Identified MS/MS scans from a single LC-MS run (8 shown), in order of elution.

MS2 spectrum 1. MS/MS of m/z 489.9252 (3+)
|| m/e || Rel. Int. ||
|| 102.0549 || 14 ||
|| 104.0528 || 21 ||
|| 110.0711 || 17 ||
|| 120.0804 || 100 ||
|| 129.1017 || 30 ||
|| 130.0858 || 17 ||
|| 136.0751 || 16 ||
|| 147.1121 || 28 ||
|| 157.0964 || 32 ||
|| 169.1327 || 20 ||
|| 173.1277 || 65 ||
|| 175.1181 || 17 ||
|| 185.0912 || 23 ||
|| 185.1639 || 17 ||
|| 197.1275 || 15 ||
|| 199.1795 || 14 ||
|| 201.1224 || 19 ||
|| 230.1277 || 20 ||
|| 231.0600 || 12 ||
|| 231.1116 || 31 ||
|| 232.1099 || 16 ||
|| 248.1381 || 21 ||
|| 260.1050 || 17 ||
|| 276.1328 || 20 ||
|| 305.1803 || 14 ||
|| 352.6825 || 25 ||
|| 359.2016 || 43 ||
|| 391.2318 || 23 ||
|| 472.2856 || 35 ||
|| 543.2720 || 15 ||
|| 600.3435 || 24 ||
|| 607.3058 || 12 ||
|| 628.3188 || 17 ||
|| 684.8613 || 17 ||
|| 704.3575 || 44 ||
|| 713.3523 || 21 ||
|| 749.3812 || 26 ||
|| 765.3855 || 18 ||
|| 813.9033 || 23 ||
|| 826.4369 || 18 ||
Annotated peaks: Imm-H 110.07 | y1-18 129.10 | y1-17 130.09 | y1 147.11 | a2 157.10 | b2 185.09 | y3 305.18 | y10^2 543.27 | y7 713.35 | y8 826.44
Rank 1: SPVVC[Carbamidomethyl]VLGHVDTGK
Match probability: 0.90
Bond coverage: 6 of 13
Protein match: Eukaryotic translation initiation factor 5B (eif5b, A0A671U8Y3)
Protein's organism: Sparus aurata
Measured neutral mass: 1466.754 Da

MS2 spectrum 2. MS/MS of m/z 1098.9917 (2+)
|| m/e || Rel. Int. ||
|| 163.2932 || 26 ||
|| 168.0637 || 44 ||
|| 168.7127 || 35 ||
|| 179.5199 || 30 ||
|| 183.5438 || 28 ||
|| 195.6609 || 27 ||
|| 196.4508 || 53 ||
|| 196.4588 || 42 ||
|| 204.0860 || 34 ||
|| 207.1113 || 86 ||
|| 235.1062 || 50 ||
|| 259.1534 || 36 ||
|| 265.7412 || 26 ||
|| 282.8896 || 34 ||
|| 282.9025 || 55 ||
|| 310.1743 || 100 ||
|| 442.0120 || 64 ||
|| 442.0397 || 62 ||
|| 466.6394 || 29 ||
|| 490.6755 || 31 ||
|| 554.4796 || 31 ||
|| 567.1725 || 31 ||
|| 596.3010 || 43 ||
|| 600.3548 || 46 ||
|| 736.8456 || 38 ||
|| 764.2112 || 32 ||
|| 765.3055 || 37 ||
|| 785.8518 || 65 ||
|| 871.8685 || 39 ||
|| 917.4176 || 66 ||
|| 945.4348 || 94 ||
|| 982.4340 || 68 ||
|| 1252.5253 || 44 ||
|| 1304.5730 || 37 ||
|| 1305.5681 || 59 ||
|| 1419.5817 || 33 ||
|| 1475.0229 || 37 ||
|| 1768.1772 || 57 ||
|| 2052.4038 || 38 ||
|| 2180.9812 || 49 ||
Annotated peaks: a2 207.11 | b2 235.11 | y2 310.17 | y5 596.30 | b7 765.31 | y15^2 917.42 | y7 945.43 | b11 1252.53 | y10 1304.57 | y10+i 1305.57
Rank 1: SFEGQTDKTEEWYGTQYK
Match probability: 0.90
Bond coverage: 7 of 17
Protein match: Insulin-degrading enzyme (IDE, A0A671UB15)
Protein's organism: Sparus aurata
Measured neutral mass: 2195.969 Da

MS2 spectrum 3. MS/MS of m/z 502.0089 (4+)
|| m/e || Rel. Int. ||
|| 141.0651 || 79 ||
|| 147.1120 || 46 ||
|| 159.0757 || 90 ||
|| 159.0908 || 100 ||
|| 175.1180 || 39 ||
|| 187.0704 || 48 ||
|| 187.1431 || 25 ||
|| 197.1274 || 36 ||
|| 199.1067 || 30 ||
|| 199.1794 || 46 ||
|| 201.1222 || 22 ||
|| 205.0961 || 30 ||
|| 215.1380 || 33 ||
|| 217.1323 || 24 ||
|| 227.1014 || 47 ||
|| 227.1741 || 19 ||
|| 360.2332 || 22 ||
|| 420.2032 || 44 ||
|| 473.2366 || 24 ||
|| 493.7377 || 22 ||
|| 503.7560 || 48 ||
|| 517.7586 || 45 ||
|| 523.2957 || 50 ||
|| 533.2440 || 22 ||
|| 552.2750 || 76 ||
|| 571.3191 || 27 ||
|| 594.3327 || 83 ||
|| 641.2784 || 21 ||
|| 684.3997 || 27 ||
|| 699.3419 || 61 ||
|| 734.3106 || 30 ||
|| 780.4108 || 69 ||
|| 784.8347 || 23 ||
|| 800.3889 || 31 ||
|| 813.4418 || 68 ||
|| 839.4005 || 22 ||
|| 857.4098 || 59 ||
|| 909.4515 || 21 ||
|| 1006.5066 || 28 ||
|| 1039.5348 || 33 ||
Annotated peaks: y1 147.11 | a2 159.08 | Imm-W 159.09 | b2 187.07 | y3 360.23 | y8^2 503.76 | y4 523.30 | y5 594.33 | y6 780.41 | y7 909.45 | y8 1006.51
Rank 1: GETARLEIEPEWAYGRK
Match probability: 0.99
Bond coverage: 8 of 16
Protein match: peptidylprolyl isomerase (FKBP3, A0A671YNT9)
Protein's organism: Sparus aurata
Measured neutral mass: 2004.006 Da

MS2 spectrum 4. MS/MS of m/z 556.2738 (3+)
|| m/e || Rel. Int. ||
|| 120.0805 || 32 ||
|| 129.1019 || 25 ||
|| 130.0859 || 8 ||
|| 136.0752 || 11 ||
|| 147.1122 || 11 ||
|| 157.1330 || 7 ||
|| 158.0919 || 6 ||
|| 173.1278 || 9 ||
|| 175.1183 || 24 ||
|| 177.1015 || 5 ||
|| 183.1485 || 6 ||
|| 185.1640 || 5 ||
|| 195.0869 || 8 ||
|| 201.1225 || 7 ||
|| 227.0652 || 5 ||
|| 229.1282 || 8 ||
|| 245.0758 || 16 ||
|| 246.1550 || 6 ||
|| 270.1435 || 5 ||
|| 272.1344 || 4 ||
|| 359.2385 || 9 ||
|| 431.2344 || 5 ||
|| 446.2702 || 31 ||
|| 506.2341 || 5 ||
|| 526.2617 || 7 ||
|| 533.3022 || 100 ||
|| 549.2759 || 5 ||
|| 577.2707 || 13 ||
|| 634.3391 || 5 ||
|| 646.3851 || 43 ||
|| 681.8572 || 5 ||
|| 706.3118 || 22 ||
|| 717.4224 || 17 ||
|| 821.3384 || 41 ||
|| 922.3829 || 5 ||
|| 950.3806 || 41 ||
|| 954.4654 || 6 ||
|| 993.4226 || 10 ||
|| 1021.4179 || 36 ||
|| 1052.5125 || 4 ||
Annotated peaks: Imm-F 120.08 | y1-17 158.09 | LS-28 internal 173.13 | y1 175.12 | LS internal 201.12 | ED-18 internal 227.07 | y2-17 229.13 | ED internal 245.08 | y2 246.16 | b2 272.13 | y3 359.24 | y4 446.27 | b4 506.23 | y5 533.30 | a5 549.28 | b5 577.27 | y6 646.39 | b6 706.31 | y7 717.42 | b7 821.34 | a8 922.38 | b8 950.38 | a9 993.42 | b9 1021.42
Rank 1: DRFSAEDEALSSIAR
Match probability: 0.99
Bond coverage: 12 of 14
Protein match: Leucine-rich repeat flightless-interacting protein 2 (LRRFIP2, A0A671XM37)
Protein's organism: Sparus aurata
Measured neutral mass: 1665.800 Da

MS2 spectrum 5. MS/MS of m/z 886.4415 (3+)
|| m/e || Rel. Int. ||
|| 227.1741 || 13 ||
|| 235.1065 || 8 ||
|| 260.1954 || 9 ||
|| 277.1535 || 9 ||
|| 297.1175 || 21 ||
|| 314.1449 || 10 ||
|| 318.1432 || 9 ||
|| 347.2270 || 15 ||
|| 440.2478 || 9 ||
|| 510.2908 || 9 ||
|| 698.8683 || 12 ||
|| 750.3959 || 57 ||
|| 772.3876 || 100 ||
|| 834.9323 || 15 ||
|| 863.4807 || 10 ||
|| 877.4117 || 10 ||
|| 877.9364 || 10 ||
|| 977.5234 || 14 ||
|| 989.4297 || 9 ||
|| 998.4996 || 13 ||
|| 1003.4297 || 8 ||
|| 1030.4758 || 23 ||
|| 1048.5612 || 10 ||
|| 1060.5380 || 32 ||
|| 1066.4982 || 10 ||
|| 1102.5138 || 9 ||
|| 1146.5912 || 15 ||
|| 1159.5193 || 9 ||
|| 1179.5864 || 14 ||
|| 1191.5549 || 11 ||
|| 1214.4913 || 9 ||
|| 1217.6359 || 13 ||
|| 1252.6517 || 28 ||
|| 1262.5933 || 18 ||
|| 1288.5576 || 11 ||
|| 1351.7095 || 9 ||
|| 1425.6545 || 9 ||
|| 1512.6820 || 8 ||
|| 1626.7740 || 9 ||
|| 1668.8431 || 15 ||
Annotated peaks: b3-17 297.12 | b3 314.14 | PGY internal 318.14 | y6 750.40 | y15^2 834.93 | y7 863.48 | y8 977.52 | b9 989.43 | y18^2 998.50 | y9 1048.56 | y11 1252.65 | b12-18 1288.56 | y12 1351.71 | y15 1668.84
Rank 1: QGQFSNPETPGYVGFANLPNQVHR
Match probability: 0.90
Bond coverage: 9 of 23
Protein match: Septin 2 (SEPTIN2, A0A671XNB0)
Protein's organism: Sparus aurata
Measured neutral mass: 2656.303 Da

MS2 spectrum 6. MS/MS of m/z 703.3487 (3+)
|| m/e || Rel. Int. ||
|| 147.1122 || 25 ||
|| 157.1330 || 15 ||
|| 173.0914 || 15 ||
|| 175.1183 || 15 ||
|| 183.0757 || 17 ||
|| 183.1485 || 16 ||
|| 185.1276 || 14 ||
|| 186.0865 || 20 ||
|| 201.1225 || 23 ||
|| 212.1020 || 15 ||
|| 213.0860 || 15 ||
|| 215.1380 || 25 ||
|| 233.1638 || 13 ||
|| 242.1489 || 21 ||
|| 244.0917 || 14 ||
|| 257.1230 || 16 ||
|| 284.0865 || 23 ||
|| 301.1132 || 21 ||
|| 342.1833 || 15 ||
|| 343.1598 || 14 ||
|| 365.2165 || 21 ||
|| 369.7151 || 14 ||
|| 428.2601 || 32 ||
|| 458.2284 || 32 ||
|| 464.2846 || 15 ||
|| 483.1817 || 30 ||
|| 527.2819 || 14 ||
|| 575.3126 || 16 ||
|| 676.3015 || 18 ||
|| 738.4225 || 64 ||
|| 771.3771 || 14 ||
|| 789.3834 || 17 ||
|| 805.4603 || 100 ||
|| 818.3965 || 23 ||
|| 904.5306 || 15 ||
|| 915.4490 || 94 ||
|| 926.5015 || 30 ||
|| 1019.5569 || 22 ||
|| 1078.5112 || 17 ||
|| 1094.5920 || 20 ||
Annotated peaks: y1 147.11 | y2-17 201.12 | DGA internal 244.09 | y10^2 458.23 | y6 575.31 | b6 676.30 | b7-18 771.38 | b7 789.38 | y9 818.40 | y10 915.45 | y11 1078.51
Rank 1: NSQFQALLQYPDGASAQAAK
Match probability: 0.90
Bond coverage: 7 of 19
Protein match: Polypyrimidine tract-binding protein 1 (PTBP1, A0A671UKX6)
Protein's organism: Sparus aurata
Measured neutral mass: 2107.024 Da
Likely interfering peptide: EAGQDVPMIVFAK (2+, m/z 702.86): y3 365.22 | y4 464.28 | y7 805.46 | y8 904.53 | y9 1019.56

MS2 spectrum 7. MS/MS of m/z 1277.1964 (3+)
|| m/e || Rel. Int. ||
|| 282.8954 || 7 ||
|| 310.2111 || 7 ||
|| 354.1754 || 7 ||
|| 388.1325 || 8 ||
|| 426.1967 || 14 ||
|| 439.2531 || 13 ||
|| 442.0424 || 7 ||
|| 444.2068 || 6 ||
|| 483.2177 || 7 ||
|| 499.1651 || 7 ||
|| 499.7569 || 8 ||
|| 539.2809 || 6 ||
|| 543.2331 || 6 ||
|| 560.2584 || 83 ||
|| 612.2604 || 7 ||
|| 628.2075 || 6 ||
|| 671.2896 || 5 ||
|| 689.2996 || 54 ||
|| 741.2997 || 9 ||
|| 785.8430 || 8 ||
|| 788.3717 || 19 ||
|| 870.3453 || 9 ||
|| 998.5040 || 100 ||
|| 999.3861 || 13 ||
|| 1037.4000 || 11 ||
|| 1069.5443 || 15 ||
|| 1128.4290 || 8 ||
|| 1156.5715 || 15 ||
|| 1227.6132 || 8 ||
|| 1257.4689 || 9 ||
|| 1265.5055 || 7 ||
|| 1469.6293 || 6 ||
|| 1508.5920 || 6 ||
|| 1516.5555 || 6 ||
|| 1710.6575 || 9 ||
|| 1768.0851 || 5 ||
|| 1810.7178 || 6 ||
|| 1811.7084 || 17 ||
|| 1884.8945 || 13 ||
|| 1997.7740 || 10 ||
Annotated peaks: VIP internal 310.21 | PGAQ internal 354.18 | EEE internal 388.13 | b4 439.25 | PGAQE internal 483.22 | y8^2 499.76 | y4-17 543.23 | y4 560.26 | PGAQEE internal 612.26 | y5-18 671.29 | y5 689.30 | y6 788.37 | y8 998.50 | y9 1069.54 | y10 1156.57 | y11 1227.61 | b13 1469.63
Rank 1: EVIPGAQEEEEEEEEEEEEEDDASAPLVEPC[Carbamidomethyl]QR
Match probability: 0.90
Bond coverage: 9 of 32
Protein match: Kelch domain containing 4 (KLHDC4, A0A671UUZ0)
Protein's organism: Sparus aurata
Measured neutral mass: 3828.567 Da

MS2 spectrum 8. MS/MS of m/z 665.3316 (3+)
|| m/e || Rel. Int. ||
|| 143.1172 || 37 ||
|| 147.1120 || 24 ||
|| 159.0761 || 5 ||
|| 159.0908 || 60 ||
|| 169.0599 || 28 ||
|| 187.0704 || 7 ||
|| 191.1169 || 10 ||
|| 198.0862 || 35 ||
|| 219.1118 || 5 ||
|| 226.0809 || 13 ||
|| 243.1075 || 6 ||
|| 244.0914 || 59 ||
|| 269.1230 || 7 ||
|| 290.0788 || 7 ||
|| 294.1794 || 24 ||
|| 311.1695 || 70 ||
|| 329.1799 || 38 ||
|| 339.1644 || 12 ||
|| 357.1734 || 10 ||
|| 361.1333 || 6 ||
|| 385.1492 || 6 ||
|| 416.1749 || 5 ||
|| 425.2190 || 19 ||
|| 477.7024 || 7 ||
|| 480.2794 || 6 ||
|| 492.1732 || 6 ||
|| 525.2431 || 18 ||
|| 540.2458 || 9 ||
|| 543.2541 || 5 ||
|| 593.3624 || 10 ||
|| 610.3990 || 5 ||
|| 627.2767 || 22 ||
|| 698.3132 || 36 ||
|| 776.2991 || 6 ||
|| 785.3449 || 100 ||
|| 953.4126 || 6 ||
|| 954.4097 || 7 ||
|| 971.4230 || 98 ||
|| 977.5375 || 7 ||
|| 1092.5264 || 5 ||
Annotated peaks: y1 147.11 | a2 191.12 | b2 219.11 | b3-18 361.13 | y4 480.28 | y5 593.36 | b7 776.30 | y9 977.54
Rank 1: AFC[Carbamidomethyl]EPGNIQNNGVLSFVK
Match probability: 0.90
Bond coverage: 6 of 17
Protein match: Tyrosine--tRNA ligase (YARS1, A0A671U9R7)
Protein's organism: Sparus aurata
Measured neutral mass: 1992.973 Da

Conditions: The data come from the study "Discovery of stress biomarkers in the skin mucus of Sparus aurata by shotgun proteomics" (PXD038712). organism=Sparus aurata. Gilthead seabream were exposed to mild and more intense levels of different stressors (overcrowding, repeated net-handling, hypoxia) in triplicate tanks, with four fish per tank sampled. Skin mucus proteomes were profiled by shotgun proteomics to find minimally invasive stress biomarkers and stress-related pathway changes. Sample conditions: material: skin mucus; treatment: hypoxia. Proteolytic enzyme: trypsin. Measured on Q Exactive.